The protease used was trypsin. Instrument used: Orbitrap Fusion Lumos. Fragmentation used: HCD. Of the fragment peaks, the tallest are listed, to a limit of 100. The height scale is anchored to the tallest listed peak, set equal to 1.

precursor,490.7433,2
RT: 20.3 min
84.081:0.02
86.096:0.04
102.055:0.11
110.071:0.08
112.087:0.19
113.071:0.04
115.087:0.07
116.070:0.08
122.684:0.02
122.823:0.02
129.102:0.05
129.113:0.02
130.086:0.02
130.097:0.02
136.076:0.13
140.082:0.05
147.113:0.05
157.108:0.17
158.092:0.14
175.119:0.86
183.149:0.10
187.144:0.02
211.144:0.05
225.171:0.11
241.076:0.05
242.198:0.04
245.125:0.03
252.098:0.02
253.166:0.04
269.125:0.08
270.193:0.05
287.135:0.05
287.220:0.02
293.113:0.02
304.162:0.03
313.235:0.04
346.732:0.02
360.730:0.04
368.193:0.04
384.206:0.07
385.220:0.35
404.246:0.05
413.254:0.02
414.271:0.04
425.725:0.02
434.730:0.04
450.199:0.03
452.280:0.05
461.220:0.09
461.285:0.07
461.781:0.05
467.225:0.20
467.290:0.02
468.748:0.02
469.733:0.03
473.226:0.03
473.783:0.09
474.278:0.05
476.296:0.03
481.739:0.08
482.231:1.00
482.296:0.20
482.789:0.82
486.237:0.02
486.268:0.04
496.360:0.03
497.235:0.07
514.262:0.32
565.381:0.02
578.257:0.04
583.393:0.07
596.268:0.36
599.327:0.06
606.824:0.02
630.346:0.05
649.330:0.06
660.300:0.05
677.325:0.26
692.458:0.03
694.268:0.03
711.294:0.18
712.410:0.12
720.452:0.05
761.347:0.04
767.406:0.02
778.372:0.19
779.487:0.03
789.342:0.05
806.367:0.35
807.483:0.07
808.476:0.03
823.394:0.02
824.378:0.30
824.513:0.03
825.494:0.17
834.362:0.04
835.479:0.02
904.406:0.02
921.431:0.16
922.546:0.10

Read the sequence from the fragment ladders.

For the precursor at m/z 490.7433 in charge state 2+, the neutral mass is 979.472 Da.

y ions read from the C-terminal end; the starting point is water plus a proton (19.018):
y1 175.119: +156.101 = R
y2 304.162: +129.043 = E
y3 467.225: +163.063 = Y
y4 596.268: +129.043 = E
y5 711.294: +115.026 = D
y6 824.378: +113.084 = L/I
From: last y ion; to: whole peptide (MH+); difference: 156.10 = R

b ions in order from the N-terminus, measured from a proton (1.007):
b2 270.193: +269.186 = a gap consistent with L/I + R
b3 385.220: +115.027 = D
b4 514.262: +129.042 = E
b5 677.325: +163.063 = Y
b6 806.367: +129.042 = E
How far from the last b ion to MH+ minus water? 156.10 = R

The peptide assignment is RLDEYER, for which the calculated mass is 979.472 Da. Note that the steps do not separate L from I.

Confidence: almost certain
Fragment matches: y1 at 175.119 | y2 at 304.162 | y3 at 467.225 | y4 at 596.268 | y5 at 711.294 | y6 at 824.378 | b2 at 270.193 | b3 at 385.220 | b4 at 514.262 | b5 at 677.325 | b6 at 806.367 | y1-H2O at 157.108 | y1-NH3 at 158.092 | y2-NH3 at 287.135 | y3-NH3 at 450.199 | y4-H2O at 578.257 | y5-NH3 at 694.268 | b2-NH3 at 253.166 | b3-NH3 at 368.193 | b4-NH3 at 497.235 | b5-NH3 at 660.300 | b6-NH3 at 789.342 | a1 at 129.113 | a2 at 242.198 | a4 at 486.268 | a5 at 649.330 | a6 at 778.372 | precursor-H2O++ at 481.739 | precursor-NH3++ at 482.231 | int. EY at 293.113 | L/I immonium at 86.096 | E immonium at 102.055 | R-NH3 immonium at 112.087 | Y immonium at 136.076
Likely co-fragmented peptide: RIILSHSR, charge 2, m/z 491.30; its peaks: b4 at 496.360 | b5 at 583.393 | y5 at 599.327 | y6 at 712.410 | b6 at 720.452 | b7 at 807.483 | y7 at 825.494